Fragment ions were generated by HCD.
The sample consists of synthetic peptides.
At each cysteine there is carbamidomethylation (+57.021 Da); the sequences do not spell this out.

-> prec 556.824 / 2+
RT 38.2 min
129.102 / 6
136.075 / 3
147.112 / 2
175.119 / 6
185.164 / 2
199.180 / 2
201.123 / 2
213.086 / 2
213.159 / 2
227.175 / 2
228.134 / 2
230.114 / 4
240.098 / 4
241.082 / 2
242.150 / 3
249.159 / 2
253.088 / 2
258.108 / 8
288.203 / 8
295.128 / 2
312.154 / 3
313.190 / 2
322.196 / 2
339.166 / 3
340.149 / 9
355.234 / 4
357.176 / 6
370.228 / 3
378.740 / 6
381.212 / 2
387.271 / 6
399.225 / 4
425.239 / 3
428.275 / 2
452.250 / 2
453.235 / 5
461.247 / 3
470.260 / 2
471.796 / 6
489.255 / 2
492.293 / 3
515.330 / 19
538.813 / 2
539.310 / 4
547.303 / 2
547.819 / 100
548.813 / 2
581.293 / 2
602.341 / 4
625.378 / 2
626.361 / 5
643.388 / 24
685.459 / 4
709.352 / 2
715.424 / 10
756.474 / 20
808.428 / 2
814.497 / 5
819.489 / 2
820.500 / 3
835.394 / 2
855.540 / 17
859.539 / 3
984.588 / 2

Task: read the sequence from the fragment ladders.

The precursor appears at m/z 556.824 with charge 2+; its neutral mass is 1111.633 Da.

The y-ion series, read from the C-terminus, with a start of 19.018 (water plus a proton):
y1 175.119: +156.101 = R
y2 288.203: +113.084 = L/I
y3 387.271: +99.068 = V
y4 515.330: +128.059 = Q
y5 643.388: +128.058 = Q
y6 756.474: +113.086 = L/I
y7 855.540: +99.066 = V
y8 984.588: +129.048 = E
Step from the last y ion to MH+: 128.05 = Q

b series from the N-terminal end, starting value H+ (1.007):
b2 258.108: +257.101 = a gap, perhaps A + W, or C(+57.02) + P, or E + Q
b3 357.176: +99.068 = V
b4 470.260: +113.084 = L/I

Answer: the peptide is QEVLQQVLR, with calculated mass 1111.635 Da. Note that the steps do not separate L from I.

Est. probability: 0.99
Labelled peaks: y1 175.119, y2 288.203, y3 387.271, y4 515.330, y5 643.388, y5++ 322.196, y6 756.474, y6++ 378.740, y7 855.540, y7++ 428.275, y8 984.588, b2 258.108, b3 357.176, b4 470.260, y5-NH3 626.361, y6-NH3++ 370.228, b2-H2O 240.098, b2-NH3 241.082, b3-H2O 339.166, b3-NH3 340.149, b4-H2O 452.250, b4-NH3 453.235, b5-NH3 581.293, b6-NH3 709.352, a2 230.114, parent-H2O++ 547.819, internal VL-CO 185.164, internal VL 213.159, internal QV 228.134, internal LQ 242.150